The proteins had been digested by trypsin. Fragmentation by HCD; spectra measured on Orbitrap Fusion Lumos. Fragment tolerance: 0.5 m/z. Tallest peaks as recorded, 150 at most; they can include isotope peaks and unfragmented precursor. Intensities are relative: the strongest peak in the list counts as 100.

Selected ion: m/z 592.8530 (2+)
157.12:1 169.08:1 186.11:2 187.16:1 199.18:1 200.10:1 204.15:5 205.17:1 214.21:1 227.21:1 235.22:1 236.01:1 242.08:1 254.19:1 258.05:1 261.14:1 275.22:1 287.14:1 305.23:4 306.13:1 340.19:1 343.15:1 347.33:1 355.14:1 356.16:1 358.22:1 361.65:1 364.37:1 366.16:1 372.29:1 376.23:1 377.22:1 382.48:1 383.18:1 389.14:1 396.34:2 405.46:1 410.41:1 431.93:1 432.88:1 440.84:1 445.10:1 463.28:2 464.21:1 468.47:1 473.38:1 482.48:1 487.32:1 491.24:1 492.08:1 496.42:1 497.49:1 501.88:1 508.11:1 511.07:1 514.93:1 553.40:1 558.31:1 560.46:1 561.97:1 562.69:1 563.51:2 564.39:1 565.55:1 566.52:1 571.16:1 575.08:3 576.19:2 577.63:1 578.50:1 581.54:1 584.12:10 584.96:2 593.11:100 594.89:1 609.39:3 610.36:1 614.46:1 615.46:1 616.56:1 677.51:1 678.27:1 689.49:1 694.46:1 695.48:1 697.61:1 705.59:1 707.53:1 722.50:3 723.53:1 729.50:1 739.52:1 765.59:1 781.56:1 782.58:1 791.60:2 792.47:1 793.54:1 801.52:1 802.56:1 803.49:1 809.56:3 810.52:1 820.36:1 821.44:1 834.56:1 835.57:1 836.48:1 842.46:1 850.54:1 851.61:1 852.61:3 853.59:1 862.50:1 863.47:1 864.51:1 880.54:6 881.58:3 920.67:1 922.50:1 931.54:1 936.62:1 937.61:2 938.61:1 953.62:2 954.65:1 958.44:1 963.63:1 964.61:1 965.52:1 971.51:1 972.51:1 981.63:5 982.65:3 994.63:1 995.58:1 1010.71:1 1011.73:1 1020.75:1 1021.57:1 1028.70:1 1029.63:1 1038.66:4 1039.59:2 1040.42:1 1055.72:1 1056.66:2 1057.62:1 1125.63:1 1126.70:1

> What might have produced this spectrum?
RPELILSATGK (99%)

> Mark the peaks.
y2-H2O+ at 186.11; y2+ at 204.15; b2+ at 254.19; y3+ at 305.23; y4-H2O+ at 358.22; b3-NH3+ at 366.16; y4+ at 376.23; y4+ iso1 at 377.22; b3+ at 383.18; b7++ at 405.46; y5+ at 463.28; y5+ iso1 at 464.21; b4+ at 496.42; b4+ iso1 at 497.49; y6-H2O+ at 558.31; precursor-H2O++ at 584.12; b5+ at 609.39; b5+ iso1 at 610.36; y7+ at 689.49; a6+ at 694.46; b6+ at 722.50; b6+ iso1 at 723.53; b7-H2O+ at 791.60; y8+ at 802.56; b7+ at 809.56; b7+ iso1 at 810.52; b8-H2O+ at 862.50; b8+ at 880.54; b8+ iso1 at 881.58; y9+ at 931.54; a9+ at 953.62; b9-H2O+ at 963.63; b9+ at 981.63; b9+ iso1 at 982.65; b10-NH3+ at 1021.57; y10+ at 1028.70; y10+ iso1 at 1029.63; b10+ at 1038.66; b10+ iso1 at 1039.59